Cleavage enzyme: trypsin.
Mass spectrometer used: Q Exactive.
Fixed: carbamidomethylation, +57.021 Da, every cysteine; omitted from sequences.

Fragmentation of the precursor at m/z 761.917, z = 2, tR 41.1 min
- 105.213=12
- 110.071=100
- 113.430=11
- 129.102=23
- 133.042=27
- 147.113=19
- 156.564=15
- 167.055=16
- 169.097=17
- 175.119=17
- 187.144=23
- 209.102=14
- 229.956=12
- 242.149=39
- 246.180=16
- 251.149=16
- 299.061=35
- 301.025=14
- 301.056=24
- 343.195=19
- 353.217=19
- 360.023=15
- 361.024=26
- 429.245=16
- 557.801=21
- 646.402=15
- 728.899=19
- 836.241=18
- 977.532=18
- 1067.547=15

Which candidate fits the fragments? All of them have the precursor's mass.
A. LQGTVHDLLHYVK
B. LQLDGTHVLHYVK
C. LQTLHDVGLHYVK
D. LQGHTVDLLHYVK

Pick C, LQTLHDVGLHYVK. b and y ions that find a matching peak: 5 for A, 5 for B, 7 for C and 5 for D.

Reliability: 0.99
Ion assignments:
mz,ion
110.071,Imm-H
242.149,b_2
129.102,y_1-H2O
557.801,b_10++
147.113,y_1
343.195,b_3
977.532,b_9
246.180,y_2
1067.547,y_9